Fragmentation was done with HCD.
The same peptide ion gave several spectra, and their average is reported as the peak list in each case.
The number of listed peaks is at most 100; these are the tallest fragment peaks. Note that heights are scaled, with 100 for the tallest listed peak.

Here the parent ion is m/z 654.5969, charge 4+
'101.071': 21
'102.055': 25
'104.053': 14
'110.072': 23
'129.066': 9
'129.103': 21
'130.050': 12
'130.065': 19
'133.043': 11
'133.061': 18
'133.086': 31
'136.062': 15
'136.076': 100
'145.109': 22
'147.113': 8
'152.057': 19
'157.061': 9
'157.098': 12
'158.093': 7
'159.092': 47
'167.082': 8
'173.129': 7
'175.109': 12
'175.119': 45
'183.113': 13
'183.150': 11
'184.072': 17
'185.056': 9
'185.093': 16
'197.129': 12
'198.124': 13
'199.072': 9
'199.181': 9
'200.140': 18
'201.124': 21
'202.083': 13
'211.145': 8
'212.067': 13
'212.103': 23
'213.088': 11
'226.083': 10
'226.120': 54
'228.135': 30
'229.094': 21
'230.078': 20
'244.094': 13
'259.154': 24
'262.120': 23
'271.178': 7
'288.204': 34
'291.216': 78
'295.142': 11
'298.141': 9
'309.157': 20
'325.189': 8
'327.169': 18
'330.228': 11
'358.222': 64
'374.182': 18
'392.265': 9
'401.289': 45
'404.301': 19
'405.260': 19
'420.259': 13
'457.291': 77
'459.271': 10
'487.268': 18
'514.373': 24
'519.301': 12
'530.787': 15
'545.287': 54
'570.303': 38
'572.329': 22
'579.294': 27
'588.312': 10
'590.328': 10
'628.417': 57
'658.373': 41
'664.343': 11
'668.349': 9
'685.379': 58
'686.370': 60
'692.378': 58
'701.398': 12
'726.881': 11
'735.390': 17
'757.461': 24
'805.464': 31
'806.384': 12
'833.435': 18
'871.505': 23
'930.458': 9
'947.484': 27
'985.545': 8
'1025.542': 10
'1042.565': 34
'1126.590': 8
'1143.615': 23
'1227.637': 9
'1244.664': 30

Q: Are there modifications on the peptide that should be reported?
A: Yes, this peptide carries an iTRAQ 4-plex tag on the N-terminus.

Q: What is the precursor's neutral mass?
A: Neutral mass: 2614.358 Da; formula: (m/z − 1.00728) × 4.

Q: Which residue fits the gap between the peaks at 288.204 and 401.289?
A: They sit 113.085 apart, and that matches leucine or isoleucine (L/I) (residue mass 113.084).

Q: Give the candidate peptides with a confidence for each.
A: (itraq4)-NVVNNFNLSPQTTGNNENLLLR 0.99

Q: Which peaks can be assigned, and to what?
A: 101.071 (immonium Q) | 102.055 (immonium E) | 145.109 (whole tag) | 158.093 (y1-NH3) | 175.119 (y1) | 259.154 (b1) | 271.178 (y2-NH3) | 288.204 (y2) | 309.157 (internal-PQT-H2O) | 327.169 (internal-PQT) | 330.228 (a2) | 358.222 (b2) | 401.289 (y3) | 457.291 (b3) | 514.373 (y4) | 628.417 (y5) | 668.349 (b5-NH3) | 685.379 (b5) | 726.881 (y13-NH3^2) | 735.390 (y13^2) | 757.461 (y6) | 871.505 (y7) | 985.545 (y8) | 1025.542 (y9-NH3) | 1042.565 (y9) | 1126.590 (y10-NH3) | 1143.615 (y10) | 1227.637 (y11-NH3) | 1244.664 (y11)

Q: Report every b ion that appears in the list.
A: b1, b2, b3 and b5.

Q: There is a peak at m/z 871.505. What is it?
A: The peak at m/z 871.505 belongs to y7, i.e. the last 7 residues (NENLLLR), charge 1+.